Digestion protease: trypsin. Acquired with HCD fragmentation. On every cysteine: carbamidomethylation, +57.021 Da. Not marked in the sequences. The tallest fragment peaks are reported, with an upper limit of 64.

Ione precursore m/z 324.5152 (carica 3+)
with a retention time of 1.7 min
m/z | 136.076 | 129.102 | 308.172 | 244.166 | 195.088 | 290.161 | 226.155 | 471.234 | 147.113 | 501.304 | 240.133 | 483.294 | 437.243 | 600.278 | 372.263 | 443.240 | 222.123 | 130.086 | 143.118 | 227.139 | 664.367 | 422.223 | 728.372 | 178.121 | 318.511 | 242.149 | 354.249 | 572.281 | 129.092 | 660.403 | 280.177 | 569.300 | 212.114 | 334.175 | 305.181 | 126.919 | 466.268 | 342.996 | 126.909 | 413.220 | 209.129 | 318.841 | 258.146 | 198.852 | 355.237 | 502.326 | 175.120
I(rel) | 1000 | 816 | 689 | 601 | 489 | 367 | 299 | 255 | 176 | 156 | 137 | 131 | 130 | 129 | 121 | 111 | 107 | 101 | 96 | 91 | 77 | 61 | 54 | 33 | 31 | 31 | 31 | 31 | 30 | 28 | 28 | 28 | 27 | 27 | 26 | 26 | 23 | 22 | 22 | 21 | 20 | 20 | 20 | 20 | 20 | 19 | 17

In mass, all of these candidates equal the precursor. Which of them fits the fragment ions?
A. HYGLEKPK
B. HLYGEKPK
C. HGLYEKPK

Choice C (HGLYEKPK). The matched b and y ions number 8 for A, 8 for B and 11 for C.

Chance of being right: 99%
Matched peaks:
m/z 129.102: y1-H2O
m/z 130.086: y1-NH3
m/z 136.076: imm Y
m/z 147.113: y1
m/z 178.121: y3-NH3++
m/z 195.088: b2
m/z 226.155: y2-H2O
m/z 227.139: y2-NH3
m/z 240.133: EK-H2O internal
m/z 242.149: y4-H2O++
m/z 244.166: y2
m/z 258.146: EK internal
m/z 280.177: a3
m/z 290.161: b3-H2O
m/z 308.172: b3
m/z 318.511: parent-H2O+++
m/z 318.841: parent-NH3+++
m/z 334.175: GLY internal
m/z 354.249: y3-H2O
m/z 355.237: y3-NH3
m/z 372.263: y3
m/z 413.220: b7++
m/z 443.240: a4
m/z 471.234: b4
m/z 483.294: y4-H2O
m/z 501.304: y4
m/z 572.281: a5
m/z 600.278: b5
m/z 664.367: y5
m/z 728.372: b6